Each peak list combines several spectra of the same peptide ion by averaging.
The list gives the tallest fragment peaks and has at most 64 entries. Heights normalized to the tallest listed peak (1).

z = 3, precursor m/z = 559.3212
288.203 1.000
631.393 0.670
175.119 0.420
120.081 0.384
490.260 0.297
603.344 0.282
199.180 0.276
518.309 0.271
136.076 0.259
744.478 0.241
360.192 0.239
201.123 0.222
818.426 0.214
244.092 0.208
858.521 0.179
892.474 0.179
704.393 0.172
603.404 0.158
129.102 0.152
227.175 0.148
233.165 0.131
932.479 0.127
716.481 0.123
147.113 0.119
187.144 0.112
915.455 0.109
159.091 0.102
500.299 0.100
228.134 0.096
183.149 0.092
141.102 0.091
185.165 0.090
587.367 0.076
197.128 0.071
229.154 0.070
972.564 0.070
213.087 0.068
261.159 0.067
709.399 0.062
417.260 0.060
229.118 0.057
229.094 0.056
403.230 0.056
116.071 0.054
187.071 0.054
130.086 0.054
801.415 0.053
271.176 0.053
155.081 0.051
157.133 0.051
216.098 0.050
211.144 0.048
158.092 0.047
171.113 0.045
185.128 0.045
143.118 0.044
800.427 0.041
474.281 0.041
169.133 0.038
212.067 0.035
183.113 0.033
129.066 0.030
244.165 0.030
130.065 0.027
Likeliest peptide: RFITIINNTLSDIR
Estimated confidence: almost certain, 99%
Intensity explained: 68%
Bond coverage: 11 of 13
Protein's organism: Escherichia coli
Residues the ladder does not order: R1-I3
Assignments: immonium F at 120.081, y1-NH3 at 158.092, y1 at 175.119, internal-LS-H2O at 183.113, internal-II-CO at 199.180, internal-LS at 201.123, internal-NT at 216.098, internal-II at 227.175, internal-IN at 228.134, internal-NN at 229.094, internal-DI at 229.118, internal-FI-CO at 233.165, internal-FI at 261.159, y2-NH3 at 271.176, y2 at 288.203, y3 at 403.230, b3 at 417.260, y4 at 490.260, b4-H2O at 500.299, b4 at 518.309, y5 at 603.344, a5 at 603.404, b5 at 631.393, y6 at 704.393, a6 at 716.481, b6 at 744.478, y7-H2O at 800.427, y7-NH3 at 801.415, b7 at 858.521, y8-NH3 at 915.455, y8 at 932.479, b8 at 972.564

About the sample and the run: The sample was sourced from Escherichia coli. The method of fragmentation was HCD.